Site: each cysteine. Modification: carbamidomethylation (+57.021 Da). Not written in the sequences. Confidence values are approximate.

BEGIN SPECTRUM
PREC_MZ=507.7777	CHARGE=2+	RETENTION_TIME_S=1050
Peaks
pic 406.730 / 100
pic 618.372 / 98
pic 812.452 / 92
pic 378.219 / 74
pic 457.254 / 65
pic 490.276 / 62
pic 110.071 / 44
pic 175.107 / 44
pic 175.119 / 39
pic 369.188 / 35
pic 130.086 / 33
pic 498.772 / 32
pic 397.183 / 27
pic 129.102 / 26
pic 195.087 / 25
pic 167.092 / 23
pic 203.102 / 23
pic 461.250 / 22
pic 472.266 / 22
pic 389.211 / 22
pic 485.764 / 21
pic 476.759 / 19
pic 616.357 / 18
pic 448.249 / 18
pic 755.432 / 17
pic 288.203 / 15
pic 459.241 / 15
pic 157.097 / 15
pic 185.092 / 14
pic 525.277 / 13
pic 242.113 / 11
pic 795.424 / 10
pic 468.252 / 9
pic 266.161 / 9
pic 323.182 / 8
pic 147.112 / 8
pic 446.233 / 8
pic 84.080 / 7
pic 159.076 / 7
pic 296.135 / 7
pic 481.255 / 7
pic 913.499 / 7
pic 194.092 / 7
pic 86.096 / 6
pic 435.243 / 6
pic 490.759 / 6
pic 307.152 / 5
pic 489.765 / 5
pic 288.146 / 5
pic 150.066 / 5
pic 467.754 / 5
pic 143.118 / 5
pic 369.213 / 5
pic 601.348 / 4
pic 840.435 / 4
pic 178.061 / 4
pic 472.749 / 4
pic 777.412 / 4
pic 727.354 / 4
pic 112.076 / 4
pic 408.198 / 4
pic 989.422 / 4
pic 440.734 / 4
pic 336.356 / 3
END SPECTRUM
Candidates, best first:
* TTGHKW(ox)LR (90%)
PTMs: oxidation on W6 | Molecular formula: C45H71N15O12 | Precursor error: +0.2 ppm | Matched intensity: 76% | Cleavages seen: 7 of 7 | Measured neutral mass: 1013.541 Da
Marked peaks: 84.080: immonium K-NH3 | 86.096: immonium L/I | 110.071: immonium H | 159.076: internal TG | 167.092: internal GH-CO | 175.107: a2 | 175.119: y1 | 185.092: b2-H2O | 195.087: internal GH | 203.102: b2 | 242.113: b3-H2O | 266.161: internal HK | 288.203: y2 | 296.135: internal TGH | 323.182: internal GHK | 369.188: a4 | 378.219: y5++ | 397.183: b4 | 406.730: y6++ | 448.249: y7-H2O++ | 457.254: y7++ | 472.266: y3-H2O | 490.276: y3 | 498.772: precursor-H2O++ | 525.277: b5 | 601.348: y4-NH3 | 618.372: y4 | 727.354: b6 | 755.432: y5 | 795.424: y6-NH3 | 812.452: y6 | 840.435: b7 | 913.499: y7

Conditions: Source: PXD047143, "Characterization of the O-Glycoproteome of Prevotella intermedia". The sample under study is from Prevotella intermedia ATCC 25611 = DSM 20706. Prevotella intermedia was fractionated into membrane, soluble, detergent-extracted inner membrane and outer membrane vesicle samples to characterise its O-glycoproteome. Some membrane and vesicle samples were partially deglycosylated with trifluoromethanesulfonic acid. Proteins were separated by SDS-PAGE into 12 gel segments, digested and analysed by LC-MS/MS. Recorded for this sample: strain: ATCC 25611. The digest was prepared with trypsin. Acquired on Orbitrap Fusion Lumos.